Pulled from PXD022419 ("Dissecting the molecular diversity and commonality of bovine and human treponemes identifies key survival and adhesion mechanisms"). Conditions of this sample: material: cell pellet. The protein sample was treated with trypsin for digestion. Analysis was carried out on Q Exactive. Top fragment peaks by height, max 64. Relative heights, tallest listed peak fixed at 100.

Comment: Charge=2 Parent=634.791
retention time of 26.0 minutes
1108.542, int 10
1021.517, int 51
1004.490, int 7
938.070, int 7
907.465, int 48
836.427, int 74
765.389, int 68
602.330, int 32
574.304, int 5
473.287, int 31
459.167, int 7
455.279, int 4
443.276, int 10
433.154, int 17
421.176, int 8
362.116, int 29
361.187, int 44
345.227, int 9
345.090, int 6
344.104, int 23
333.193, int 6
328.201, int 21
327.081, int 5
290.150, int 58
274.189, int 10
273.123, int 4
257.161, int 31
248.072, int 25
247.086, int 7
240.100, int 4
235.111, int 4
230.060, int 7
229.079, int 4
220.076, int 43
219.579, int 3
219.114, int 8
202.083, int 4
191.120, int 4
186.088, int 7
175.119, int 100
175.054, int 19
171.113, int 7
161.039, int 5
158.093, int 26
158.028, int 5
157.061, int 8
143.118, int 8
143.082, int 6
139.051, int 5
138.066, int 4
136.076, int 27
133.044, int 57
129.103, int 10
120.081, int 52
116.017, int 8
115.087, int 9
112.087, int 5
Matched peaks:
- imm(R-NH3), 112.087
- int(AA-CO), 115.087
- a1, 133.044
- imm(Y), 136.076
- int(AA), 143.082
- int(AV-CO), 143.118
- y1-NH3, 158.093
- int(AV), 171.113
- y1, 175.119
- int(NA), 186.088
- int(SN), 202.083
- a2, 220.076
- b2-H2O, 230.060
- int(AY), 235.111
- b2, 248.072
- y2-NH3, 257.161
- int(SNA), 273.123
- y2, 274.189
- y3-NH3, 328.201
- b3-H2O, 344.104
- b3-NH3, 345.090
- y3, 345.227
- b3, 362.116
- int(YEQ), 421.176
- b4, 433.154
- y4-H2O, 455.279
- y4, 473.287
- y5, 602.330
- y6, 765.389
- y7, 836.427
- y8, 907.465
- y9-NH3, 1004.490
- y9, 1021.517
- y10, 1108.542
Best hit: C(+57.02)SNAAYEQAVR
Assignment confidence: very high, 99%
Elemental formula: C51H81N17O19S; Calculated monoisotopic mass: 1267.5615 Da; Share of listed intensity explained: 74%; Bond coverage: 10 of 10; Observed mass: 1267.567 Da; Order not shown by the fragments: none